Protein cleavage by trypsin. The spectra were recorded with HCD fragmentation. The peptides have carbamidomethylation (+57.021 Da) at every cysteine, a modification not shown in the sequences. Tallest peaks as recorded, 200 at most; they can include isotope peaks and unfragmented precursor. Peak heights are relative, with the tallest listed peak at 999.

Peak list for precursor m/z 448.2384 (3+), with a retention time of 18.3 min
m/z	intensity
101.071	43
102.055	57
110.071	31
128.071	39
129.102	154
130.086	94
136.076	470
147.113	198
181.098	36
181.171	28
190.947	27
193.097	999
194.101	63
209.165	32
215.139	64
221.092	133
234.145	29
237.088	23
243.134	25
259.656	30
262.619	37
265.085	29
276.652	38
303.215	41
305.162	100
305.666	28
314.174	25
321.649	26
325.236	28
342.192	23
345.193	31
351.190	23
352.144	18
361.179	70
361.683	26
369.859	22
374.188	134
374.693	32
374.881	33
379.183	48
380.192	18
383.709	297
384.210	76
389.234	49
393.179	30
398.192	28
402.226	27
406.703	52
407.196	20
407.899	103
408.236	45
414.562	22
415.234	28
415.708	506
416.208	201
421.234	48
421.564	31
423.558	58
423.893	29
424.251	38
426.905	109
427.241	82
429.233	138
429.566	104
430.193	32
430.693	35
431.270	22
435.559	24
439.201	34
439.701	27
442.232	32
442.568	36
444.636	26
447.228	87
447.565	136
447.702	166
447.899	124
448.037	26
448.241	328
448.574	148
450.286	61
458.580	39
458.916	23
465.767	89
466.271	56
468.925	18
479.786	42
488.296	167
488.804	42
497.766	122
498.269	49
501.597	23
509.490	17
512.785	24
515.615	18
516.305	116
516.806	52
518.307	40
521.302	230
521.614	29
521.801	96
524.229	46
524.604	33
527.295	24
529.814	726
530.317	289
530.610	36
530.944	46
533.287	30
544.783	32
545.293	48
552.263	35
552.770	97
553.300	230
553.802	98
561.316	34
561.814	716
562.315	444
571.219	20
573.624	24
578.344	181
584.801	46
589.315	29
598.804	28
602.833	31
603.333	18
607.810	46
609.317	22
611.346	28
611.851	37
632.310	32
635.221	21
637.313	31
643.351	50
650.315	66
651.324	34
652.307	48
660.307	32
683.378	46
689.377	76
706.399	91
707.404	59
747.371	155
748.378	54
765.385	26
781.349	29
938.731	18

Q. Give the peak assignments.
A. y1 +K (147.113), y2 +R (303.215), y3 +F (450.286), y4 +Q (578.344), y5 +Q (706.399), y7²⁺ +RI (488.296), y8²⁺ +M(+15.99) (561.814), y8³⁺ (374.881), y9²⁺ +Y (643.351), y9³⁺ (429.233), b2 +GY (221.092), b4 +M(+15.99)R (524.229), b4²⁺ (262.619), b5 +I (637.313), b9²⁺ (598.804), y1-H2O (129.102), y1-NH3 (130.086), y4-NH3 (561.316), y5-NH3 (689.377), y5-NH3²⁺ (345.193), y7-NH3²⁺ (479.786), y8-CH4SO²⁺ (529.814), y8-NH3²⁺ (553.300), y9-CH4SO²⁺ (611.346), b6-H2O²⁺ (374.188), a2 (193.097), a5 (609.317), precursor-CH4SO³⁺ (426.905), precursor-H2O³⁺ (442.232), precursor-NH3³⁺ (442.568), precursor³⁺ (448.241), immonium Q (101.071), immonium Y (136.076), a2 M+1 (194.101), precursor-CH4SO³⁺ M+1 (427.241), y9³⁺ M+1 (429.566), precursor³⁺ M+1 (448.574), y8-CH4SO²⁺ M+1 (530.317), y8-NH3²⁺ M+1 (553.802), y8²⁺ M+1 (562.315), y9-CH4SO²⁺ M+1 (611.851), y5 M+1 (707.404)

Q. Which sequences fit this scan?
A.
* GYM(+15.99)RIQQFRK (very high)